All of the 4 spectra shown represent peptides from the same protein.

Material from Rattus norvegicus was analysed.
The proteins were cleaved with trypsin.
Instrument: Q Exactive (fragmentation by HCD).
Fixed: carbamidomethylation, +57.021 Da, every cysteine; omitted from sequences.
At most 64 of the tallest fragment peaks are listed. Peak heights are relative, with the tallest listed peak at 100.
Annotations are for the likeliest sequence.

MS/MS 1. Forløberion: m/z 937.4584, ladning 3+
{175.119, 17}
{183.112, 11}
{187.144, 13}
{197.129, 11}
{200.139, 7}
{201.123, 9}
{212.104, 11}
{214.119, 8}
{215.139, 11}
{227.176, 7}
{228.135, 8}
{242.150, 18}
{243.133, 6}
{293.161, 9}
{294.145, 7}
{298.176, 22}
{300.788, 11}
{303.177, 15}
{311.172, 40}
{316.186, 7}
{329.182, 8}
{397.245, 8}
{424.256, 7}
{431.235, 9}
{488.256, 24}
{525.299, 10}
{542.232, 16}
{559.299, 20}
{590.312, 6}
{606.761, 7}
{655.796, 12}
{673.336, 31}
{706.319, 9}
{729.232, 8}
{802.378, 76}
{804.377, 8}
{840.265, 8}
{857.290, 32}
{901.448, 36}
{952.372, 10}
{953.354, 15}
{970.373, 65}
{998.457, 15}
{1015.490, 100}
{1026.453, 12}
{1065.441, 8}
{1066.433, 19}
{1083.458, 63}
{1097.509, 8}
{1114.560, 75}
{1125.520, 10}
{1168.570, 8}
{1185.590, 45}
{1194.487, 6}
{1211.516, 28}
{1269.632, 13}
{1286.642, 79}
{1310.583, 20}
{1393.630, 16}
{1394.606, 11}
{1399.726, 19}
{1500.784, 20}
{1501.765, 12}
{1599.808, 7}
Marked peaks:
ion	m/z
y1	175.119
VT-H2O internal	183.112
TI-CO internal	187.144
TI-H2O internal	197.129
QV-CO internal	200.139
VT internal	201.123
b2	212.104
VN internal	214.119
TI internal	215.139
LI internal	227.176
QV internal	228.135
QL internal	242.150
TIT-H2O internal	298.176
y2	303.177
QVT-H2O internal	311.172
TIT internal	316.186
QVT internal	329.182
y3	431.235
y4	488.256
y5	559.299
y6	673.336
b7	729.232
y7	802.378
b8-NH3	840.265
b8	857.290
y8	901.448
b9-H2O	952.372
b9-NH3	953.354
b9	970.373
y9-NH3	998.457
y9	1015.490
b10-H2O	1065.441
b10-NH3	1066.433
b10	1083.458
y10	1114.560
y11-NH3	1168.570
y11	1185.590
b11-NH3	1194.487
b11	1211.516
y12	1286.642
b12	1310.583
b13-H2O	1393.630
b13-NH3	1394.606
y13	1399.726
y14	1500.784
ID: NPDGDDDQLIQVTITAVNVENAGQQR, probability 0.99

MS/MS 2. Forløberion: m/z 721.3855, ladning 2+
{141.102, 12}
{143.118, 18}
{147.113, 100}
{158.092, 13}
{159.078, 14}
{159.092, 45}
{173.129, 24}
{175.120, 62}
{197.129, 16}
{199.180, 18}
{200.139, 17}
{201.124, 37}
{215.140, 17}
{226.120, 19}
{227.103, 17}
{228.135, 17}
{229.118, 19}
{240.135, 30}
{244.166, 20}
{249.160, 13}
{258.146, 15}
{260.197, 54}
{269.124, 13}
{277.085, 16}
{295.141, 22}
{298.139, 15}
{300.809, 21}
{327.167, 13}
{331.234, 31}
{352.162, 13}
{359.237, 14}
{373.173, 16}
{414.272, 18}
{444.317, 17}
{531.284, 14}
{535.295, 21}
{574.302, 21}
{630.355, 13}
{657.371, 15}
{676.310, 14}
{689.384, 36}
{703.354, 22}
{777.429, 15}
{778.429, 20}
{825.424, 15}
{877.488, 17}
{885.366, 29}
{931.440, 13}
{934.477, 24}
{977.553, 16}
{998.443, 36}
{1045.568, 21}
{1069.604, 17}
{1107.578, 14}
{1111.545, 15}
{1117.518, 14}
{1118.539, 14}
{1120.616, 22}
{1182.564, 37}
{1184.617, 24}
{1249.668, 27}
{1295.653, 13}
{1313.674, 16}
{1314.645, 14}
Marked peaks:
ion	m/z
y1	147.113
b2-H2O	240.135
b2	258.146
y2	260.197
y3	331.234
b3	373.173
y4	444.317
y9²⁺	535.295
precursor-CH4SO²⁺	689.384
b7	885.366
b8	998.443
y9	1069.604
b9	1111.545
b10	1182.564
y10	1184.617
y11-CH4SO	1249.668
b11	1295.653
y11	1313.674
ID: KEDTTM[+15.9949]YLLALK, probability 0.99

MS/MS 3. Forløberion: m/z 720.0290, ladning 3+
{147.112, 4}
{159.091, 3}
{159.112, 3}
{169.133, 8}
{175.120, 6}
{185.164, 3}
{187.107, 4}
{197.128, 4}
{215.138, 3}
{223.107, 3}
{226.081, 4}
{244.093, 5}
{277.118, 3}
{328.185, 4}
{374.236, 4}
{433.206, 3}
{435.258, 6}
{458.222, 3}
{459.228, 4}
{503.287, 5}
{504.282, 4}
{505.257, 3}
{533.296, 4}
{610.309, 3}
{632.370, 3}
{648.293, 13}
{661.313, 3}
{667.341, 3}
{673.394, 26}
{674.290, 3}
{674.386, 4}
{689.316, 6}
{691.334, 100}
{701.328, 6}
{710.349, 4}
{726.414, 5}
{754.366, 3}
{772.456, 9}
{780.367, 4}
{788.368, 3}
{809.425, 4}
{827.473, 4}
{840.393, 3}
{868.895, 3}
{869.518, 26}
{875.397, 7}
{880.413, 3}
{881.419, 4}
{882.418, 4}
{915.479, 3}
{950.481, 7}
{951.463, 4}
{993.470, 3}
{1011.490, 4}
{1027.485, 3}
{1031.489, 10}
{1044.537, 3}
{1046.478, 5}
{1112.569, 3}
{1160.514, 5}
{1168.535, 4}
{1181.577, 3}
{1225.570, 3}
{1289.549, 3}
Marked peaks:
ion	m/z
y1	147.112
y3	374.236
y8²⁺	435.258
b7²⁺	459.228
y4	503.287
b4	504.282
b5	667.341
y6	673.394
b6	754.366
y7	772.456
y8	869.518
b8	1046.478
b9	1160.514
b10	1289.549
ID: VKEFYSYENEPVGIENLK, probability 0.99

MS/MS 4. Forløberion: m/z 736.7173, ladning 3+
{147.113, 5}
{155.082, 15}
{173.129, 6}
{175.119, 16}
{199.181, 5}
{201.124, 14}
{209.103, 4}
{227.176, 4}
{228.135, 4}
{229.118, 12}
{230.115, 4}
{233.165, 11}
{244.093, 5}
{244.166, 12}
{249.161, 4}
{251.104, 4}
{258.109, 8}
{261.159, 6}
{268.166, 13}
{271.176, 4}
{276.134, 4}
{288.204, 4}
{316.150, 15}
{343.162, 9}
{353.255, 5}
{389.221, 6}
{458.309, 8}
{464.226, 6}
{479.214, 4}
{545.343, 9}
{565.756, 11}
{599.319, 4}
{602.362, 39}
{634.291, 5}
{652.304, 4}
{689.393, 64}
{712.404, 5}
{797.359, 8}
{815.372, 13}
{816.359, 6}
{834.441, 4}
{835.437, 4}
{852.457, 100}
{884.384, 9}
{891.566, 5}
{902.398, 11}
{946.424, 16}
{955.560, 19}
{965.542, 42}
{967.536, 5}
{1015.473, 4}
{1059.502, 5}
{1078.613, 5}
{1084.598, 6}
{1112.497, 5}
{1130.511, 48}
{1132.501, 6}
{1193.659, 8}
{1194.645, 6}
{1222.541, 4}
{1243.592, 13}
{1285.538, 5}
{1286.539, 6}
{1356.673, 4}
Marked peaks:
ion	m/z
SL-CO internal	173.129
y1	175.119
IL-CO internal	199.181
SL internal	201.124
HA internal	209.103
IL internal	227.176
LD internal	229.118
AAS internal	230.115
YS internal	251.104
y2-NH3	271.176
b6²⁺	276.134
y2	288.204
SLD internal	316.150
y4	458.309
b5	464.226
YSLD internal	479.214
y5	545.343
b11²⁺	565.756
y6	602.362
b7-H2O	634.291
b7	652.304
y7	689.393
b8-H2O	797.359
b8	815.372
y8-H2O	834.441
y8-NH3	835.437
y8	852.457
b9-H2O	884.384
b9	902.398
y9	965.542
b10	1015.473
y10	1078.613
b11-H2O	1112.497
b11	1130.511
y11	1193.659
b12	1243.592
b13	1356.673
ID: SPHAASTYSLDILYSGSGILR, probability 0.99

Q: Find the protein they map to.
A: Microsomal triglyceride transfer protein large subunit (Mttp, D4A1W8).

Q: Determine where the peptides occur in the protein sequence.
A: NPDGDDDQLIQVTITAVNVENAGQQR (71-96), VKEFYSYENEPVGIENLK (132-149), KEDTTMYLLALK (467-478), SPHAASTYSLDILYSGSGILR (624-644).

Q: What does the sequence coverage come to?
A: The peptides include 77 of the 896 residues of the protein (9%).